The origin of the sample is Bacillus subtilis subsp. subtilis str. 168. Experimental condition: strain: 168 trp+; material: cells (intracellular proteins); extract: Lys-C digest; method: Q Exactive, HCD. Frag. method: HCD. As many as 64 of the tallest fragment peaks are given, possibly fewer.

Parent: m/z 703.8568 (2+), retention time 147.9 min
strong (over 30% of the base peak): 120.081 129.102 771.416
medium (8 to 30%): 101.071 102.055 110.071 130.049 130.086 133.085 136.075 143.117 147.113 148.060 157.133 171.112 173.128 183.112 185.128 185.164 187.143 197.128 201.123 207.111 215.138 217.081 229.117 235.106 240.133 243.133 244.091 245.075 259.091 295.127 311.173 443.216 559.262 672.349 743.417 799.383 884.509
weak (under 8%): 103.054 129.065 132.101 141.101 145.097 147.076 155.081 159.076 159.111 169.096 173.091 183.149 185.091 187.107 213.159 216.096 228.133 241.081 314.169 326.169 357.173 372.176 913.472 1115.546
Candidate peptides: {"ALEEIDAGLLSFE": "likely"}
Precursor neutral mass: 1405.699 Da
What each peak is: imm. E (102.055), imm. F (120.081), y1-H2O+ (130.049), y1+ (148.060), a2+ (157.133), b2+ (185.128), int. DAG (244.091), y2+ (295.127), b3+ (314.169), int. IDAG (357.173), int. LEE (372.176), b4+ (443.216), b8+ (799.383)